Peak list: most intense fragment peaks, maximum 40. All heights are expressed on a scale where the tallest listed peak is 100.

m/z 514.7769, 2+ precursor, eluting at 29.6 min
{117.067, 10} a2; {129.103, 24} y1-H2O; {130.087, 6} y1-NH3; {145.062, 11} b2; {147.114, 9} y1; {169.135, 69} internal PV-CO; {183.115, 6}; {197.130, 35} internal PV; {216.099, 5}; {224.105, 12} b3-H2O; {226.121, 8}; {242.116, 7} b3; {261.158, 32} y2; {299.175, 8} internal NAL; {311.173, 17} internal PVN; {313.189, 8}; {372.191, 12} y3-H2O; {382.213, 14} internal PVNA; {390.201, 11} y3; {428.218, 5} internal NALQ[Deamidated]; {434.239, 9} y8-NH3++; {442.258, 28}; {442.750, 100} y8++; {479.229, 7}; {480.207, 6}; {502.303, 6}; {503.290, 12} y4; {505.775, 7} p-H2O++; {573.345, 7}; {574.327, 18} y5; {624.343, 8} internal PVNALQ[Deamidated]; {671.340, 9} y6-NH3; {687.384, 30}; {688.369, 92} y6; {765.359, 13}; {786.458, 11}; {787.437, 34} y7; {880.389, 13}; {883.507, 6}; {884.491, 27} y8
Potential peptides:
#1 GSPVNALQ[Deamidated]NK | strong
PTMs: deamidation on Q8
Chemical formula: C43H73N13O16
Theoretical neutral mass: 1027.5298 Da
Precursor error: +9.2 ppm
Cleavages seen: 8 of 9
From protein: THO complex subunit 2 (THOC2, Q8NI27)
Taxon: Homo sapiens
Order not shown by the fragments: G1-S2

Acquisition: The sample analysed here came from Homo sapiens. Digested with trypsin. Fragmentation method: HCD.